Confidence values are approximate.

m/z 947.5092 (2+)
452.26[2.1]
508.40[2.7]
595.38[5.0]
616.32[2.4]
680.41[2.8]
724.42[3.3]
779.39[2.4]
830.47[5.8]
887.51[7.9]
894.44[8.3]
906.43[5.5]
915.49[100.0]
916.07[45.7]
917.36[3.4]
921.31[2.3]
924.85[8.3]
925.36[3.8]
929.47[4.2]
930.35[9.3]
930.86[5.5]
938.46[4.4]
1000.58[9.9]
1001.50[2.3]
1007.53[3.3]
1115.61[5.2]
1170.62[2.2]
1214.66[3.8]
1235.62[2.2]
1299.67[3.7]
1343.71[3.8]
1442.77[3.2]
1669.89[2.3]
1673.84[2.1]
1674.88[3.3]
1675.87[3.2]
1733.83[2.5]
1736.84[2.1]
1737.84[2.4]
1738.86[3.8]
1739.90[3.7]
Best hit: [TMTpro]-M[Oxidation]VEVDIYESGK[TMTpro]
Posterior probability: 99%
Modified residues: a TMTpro tag on the N-terminus, oxidation on M1 and a TMTpro tag on K11
Elemental formula: C71[13C]14H138N14[15N]4O27S
Error: -0.6 ppm
Explained intensity: 25%
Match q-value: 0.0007
Taxon: Homo sapiens
Fragment matches: {"b(1)": 452.26, "y(2)": 508.40, "y(3)": 595.38, "b(3)": 680.41, "y(4)": 724.42, "b(4)": 779.39, "y(5)": 887.51, "b(5)": 894.44, "parent-18^2": 938.46, "y(6)": 1000.58, "y(6) M+1": 1001.50, "b(6)": 1007.53, "y(7)": 1115.61, "b(7)": 1170.62, "y(8)": 1214.66, "b(8)": 1299.67, "y(9)": 1343.71, "y(10)": 1442.77}

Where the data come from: Sample source (organism): Homo sapiens. Sample conditions: strain: Ramos; material: cells; extract: streptavidin enrichment of probe-labelled proteins (protein-directed ABPP); method: TMT multiplex, MS3, Orbitrap; multiplexed conditions: DMSO or competitors FWG-1A, FWG-1B, FWG-2A, FWG-2B (50 µM, 3 h) followed by alkyne probes FWG-3A, FWG-3B, FWG-4A, FWG-4B (10 µM, 1 h); fraction: 06. The proteins were cleaved with trypsin. Fragment ions were generated by CID. Fragment masses are of low resolution, good to about 0.5 m/z.